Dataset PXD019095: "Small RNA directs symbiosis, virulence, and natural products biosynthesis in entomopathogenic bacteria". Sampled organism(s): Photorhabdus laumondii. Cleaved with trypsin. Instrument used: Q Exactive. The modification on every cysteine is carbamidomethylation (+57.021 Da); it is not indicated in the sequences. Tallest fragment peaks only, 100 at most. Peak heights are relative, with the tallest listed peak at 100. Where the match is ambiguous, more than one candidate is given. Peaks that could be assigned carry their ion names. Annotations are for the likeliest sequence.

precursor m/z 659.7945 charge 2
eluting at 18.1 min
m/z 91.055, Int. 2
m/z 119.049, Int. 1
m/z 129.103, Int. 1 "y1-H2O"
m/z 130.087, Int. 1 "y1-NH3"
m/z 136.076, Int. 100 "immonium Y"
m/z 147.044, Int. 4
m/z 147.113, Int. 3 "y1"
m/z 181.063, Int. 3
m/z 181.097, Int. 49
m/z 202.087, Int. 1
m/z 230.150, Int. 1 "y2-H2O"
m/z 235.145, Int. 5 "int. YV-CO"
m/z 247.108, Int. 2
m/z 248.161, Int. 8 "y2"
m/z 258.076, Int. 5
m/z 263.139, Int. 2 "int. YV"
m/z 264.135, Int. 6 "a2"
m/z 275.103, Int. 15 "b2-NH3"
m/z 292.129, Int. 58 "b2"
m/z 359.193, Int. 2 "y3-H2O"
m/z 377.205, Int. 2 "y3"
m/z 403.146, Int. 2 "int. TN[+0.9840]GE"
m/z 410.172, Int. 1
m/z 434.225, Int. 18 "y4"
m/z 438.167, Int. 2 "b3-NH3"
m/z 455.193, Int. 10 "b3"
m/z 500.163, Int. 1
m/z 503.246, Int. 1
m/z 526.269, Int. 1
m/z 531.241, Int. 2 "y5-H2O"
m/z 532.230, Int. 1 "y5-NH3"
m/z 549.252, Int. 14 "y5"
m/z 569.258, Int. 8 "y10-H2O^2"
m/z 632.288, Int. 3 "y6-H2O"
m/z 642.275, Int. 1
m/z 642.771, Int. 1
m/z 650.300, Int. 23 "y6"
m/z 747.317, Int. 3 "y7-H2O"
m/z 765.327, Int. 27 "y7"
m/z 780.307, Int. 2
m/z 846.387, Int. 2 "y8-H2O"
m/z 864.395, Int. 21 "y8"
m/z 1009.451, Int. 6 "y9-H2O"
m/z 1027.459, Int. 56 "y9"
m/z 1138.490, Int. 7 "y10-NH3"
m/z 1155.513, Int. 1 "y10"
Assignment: YQYVDTN[+0.9840]GETK
Confidence: 99%
Modifications: deamidation on N7; Chemical formula: C57H83N13O23; Monoisotopic mass: 1317.5725 Da; Precursor mass error: +1.5 ppm; Explained intensity: 84%; Protein match: DNA-binding protein (GPY51_17440, A0A6L9JMI1); Residues: 96-106; Organism: Photorhabdus laumondii; Observed mass: 1317.574 Da